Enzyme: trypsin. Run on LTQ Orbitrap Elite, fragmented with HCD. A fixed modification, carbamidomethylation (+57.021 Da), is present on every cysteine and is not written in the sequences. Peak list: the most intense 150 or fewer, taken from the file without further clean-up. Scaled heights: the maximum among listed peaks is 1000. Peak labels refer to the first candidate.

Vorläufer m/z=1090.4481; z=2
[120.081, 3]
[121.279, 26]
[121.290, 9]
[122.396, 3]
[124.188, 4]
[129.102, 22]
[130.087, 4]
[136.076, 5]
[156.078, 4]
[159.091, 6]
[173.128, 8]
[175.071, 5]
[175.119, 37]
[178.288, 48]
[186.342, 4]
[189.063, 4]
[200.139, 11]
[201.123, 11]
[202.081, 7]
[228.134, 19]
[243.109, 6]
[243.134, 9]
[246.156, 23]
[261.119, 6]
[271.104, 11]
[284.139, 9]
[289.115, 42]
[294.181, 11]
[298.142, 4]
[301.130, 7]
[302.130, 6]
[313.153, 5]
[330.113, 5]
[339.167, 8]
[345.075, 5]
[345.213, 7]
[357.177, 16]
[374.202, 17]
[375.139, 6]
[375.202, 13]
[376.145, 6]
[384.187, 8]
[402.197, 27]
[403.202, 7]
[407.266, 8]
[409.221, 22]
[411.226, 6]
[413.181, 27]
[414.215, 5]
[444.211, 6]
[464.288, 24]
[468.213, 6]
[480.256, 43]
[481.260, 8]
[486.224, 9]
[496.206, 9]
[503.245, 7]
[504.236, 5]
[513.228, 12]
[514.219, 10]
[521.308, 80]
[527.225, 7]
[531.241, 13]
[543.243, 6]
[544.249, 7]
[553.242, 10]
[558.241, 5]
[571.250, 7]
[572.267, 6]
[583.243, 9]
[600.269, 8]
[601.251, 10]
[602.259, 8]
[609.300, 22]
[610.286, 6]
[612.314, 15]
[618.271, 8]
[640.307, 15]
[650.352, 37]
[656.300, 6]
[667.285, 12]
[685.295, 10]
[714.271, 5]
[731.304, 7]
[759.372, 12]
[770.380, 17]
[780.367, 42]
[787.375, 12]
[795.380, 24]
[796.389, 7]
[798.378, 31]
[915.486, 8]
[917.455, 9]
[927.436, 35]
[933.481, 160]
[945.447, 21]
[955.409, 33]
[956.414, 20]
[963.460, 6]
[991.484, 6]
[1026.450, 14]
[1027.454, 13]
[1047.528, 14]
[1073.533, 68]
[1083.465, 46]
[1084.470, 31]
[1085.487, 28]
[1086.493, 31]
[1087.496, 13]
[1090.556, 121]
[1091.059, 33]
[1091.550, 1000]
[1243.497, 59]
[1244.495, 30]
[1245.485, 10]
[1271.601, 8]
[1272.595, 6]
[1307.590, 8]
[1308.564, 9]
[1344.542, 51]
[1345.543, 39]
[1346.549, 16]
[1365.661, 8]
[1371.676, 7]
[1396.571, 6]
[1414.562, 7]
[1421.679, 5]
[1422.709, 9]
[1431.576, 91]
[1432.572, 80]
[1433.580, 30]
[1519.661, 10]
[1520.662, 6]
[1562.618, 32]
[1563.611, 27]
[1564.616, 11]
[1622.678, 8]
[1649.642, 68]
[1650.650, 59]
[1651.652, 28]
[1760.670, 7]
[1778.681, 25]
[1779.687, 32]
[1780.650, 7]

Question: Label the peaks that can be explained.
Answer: Imm-Y (136.076), Imm-W (159.091), b2+ (175.071), y1+ (175.119), y2+ (246.156), a3+ (261.119), b3-H2O+ (271.104), b3+ (289.115), int. NLE-H2O (339.167), int. NLE (357.177), a4+ (374.202), b4-H2O+ (384.187), b4+ (402.197), b4+ M+1 (403.202), y3+ (409.221), int. SNLE (444.211), y4+ (480.256), y4+ M+1 (481.260), a5+ (503.245), b5-H2O+ (513.228), b5-NH3+ (514.219), b5+ (531.241), b6-H2O+ (600.269), b6-NH3+ (601.251), b6-NH3+ M+1 (602.259), y5+ (609.300), b6+ (618.271), b7-H2O+ (731.304), y6+ (795.380), y6+ M+1 (796.389), y7+ (955.409), y7+ M+1 (956.414), y8+ (1026.450), y8+ M+1 (1027.454), y9+ (1083.465), y9+ M+1 (1084.470), y10+ (1243.497), y10+ M+1 (1244.495), y11+ (1344.542), y11+ M+1 (1345.543), y11+ M+2 (1346.549), y12-NH3+ (1414.562), y12+ (1431.576), y12+ M+1 (1432.572), y12+ M+2 (1433.580), y13+ (1562.618), y13+ M+1 (1563.611), y13+ M+2 (1564.616), y14+ (1649.642), y14+ M+1 (1650.650), y14+ M+2 (1651.652), y15-H2O+ (1760.670), y15+ (1778.681), y15+ M+1 (1779.687)

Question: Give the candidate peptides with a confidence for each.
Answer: SSNLESMSTCGACWEAYAR (confidence 99%)

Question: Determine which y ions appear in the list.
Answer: y1, y2, y3, y4, y5, y6, y7, y8, y9, y10, y11, y12, y13, y14 and y15.

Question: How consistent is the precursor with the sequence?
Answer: Computed m/z 1090.4457, giving +2.2 ppm error.

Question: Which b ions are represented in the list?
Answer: b2, b3, b4, b5 and b6.